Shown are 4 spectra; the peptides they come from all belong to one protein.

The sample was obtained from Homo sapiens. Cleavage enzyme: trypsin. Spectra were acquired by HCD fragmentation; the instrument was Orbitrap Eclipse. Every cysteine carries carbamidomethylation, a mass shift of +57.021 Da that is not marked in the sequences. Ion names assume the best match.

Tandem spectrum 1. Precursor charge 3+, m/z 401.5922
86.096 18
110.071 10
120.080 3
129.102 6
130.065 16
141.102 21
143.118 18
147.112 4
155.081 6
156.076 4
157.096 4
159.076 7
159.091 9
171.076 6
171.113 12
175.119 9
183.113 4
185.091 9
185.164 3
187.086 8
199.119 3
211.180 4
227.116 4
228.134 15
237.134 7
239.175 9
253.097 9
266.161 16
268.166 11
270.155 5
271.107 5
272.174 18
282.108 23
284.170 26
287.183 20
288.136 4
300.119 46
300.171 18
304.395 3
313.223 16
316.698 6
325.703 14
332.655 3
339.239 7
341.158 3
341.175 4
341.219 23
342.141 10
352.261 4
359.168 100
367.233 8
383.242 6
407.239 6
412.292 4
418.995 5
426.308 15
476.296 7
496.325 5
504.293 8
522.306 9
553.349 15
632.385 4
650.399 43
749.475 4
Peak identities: immonium L/I = 86.096, immonium H = 110.071, y1-18 = 129.102, a2 = 143.118, y1 = 147.112, b2 = 171.113, internal-GIG = 228.134, y2-18 = 266.161, internal-PGL = 268.166, y2 = 284.170, a4 = 313.223, y6(2+) = 325.703, b4 = 341.219, internal-GIVP = 367.233, y3 = 383.242, internal-GLVH = 407.239, y4 = 496.325, internal-PGLVH = 504.293, y5 = 553.349, y6 = 650.399, y7 = 749.475
Putative IDs:
- LGIGIVPGLVHK (0.99)

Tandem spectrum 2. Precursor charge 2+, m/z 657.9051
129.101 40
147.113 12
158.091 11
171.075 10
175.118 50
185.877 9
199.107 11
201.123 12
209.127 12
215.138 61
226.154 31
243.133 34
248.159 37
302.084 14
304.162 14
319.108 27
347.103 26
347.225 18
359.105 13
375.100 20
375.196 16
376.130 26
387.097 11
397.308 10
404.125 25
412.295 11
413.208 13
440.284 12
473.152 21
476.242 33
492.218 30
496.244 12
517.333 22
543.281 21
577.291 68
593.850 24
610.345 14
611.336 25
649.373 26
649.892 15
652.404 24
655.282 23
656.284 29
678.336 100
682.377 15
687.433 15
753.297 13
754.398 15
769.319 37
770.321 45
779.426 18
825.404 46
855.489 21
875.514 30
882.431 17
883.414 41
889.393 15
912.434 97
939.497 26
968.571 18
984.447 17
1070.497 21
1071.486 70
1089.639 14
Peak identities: y1-18 = 129.101, y1 = 147.113, b2-17 = 209.127, b2 = 226.154, y2 = 248.159, y3 = 347.225, b4 = 440.284, y5 = 517.333, y12(2+) = 593.850, b6-18 = 610.345, b6-17 = 611.336, p-17(2+) = 649.373, b7-17 = 682.377, y7 = 687.433, b9 = 855.489, y9 = 875.514, b10 = 968.571, y11 = 1089.639
Putative IDs:
- KPTISTAVGLVTK (0.99)

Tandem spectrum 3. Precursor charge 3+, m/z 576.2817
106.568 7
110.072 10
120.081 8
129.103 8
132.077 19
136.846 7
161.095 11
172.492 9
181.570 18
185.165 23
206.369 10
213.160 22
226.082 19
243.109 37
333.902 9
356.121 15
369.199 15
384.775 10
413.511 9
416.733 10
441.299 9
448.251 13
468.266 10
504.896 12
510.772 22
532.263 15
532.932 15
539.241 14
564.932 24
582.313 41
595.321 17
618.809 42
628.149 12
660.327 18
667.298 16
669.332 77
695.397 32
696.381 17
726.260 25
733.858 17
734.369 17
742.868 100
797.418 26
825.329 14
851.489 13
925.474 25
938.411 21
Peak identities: immonium H = 110.072, immonium F = 120.081, b2-17 = 226.082, b2 = 243.109, y3 = 369.199, y7(2+) = 416.733, y4 = 468.266, y9(2+) = 510.772, y5 = 582.313, y11(2+) = 618.809, y12-18(2+) = 660.327, y12(2+) = 669.332, y6 = 695.397, y13-18(2+) = 733.858, y13(2+) = 742.868
Putative IDs:
- NQFTSESTHLNVGHR (0.99)

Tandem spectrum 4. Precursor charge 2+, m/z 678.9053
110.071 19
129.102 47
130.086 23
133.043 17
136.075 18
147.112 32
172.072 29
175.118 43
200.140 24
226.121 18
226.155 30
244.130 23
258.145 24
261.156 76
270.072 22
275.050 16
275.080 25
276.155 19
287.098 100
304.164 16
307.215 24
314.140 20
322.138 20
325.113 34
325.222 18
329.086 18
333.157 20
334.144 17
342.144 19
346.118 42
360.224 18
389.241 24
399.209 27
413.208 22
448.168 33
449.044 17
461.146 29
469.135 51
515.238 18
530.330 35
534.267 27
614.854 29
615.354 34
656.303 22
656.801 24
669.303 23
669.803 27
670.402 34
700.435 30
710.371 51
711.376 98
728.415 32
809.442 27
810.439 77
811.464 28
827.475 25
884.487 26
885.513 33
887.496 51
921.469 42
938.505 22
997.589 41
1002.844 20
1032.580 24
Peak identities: y1-18 = 129.102, y1-17 = 130.086, y1 = 147.112, b2 = 226.155, y2-17 = 244.130, y2 = 261.156, b3-18 = 307.215, b3 = 325.222, internal-FNA = 333.157, y3 = 360.224, y5 = 530.330, y12(2+) = 614.854, y12(2+) 13C = 615.354, y7 = 700.435, b7-17 = 711.376, b7 = 728.415, b8-17 = 810.439, b8 = 827.475, b9 = 884.487, y9 = 885.513, b10 = 997.589, y10 = 1032.580
Putative IDs:
- KPVFNAAVGLVNK (0.99)

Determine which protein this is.
Histone-lysine N-methyltransferase ASH1L (ASH1L, Q9NR48).